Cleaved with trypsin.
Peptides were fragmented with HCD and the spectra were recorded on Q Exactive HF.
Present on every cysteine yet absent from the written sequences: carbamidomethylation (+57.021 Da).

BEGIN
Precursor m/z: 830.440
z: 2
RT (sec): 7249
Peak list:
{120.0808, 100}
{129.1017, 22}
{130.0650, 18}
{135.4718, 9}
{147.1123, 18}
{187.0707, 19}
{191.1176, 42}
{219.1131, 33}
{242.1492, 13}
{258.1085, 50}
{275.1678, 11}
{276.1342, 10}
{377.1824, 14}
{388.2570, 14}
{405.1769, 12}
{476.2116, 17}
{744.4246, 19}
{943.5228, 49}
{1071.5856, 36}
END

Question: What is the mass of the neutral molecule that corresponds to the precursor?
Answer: 1658.865 Da, which is the difference m/z − 1.00728 multiplied by 2.

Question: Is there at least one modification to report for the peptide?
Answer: No, nothing to report.

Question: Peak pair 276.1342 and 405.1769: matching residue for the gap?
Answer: Here the gap is 129.0427, a match for glutamate (E) with its residue mass of 129.0426.

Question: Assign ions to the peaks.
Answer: imm F 120.08; y(1)-H2O 129.10; y(1) 147.11; int. GE 187.07; a(2) 191.12; b(2) 219.11; int. LQ 242.15; int. GEA 258.11; y(2) 275.17; b(3) 276.13; a(4) 377.18; y(3) 388.26; b(4) 405.18; b(5) 476.21; y(6) 744.42; y(8) 943.52; y(9) 1071.59

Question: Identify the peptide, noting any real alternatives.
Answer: AFGEALQAQLNELQK
Match confidence: secure, 99%

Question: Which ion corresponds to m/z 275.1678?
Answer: Peak m/z 275.1678 -> y(2): the last 2 residues (QK), charge 1+.

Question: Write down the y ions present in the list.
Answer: y1, y2, y3, y6, y8 and y9.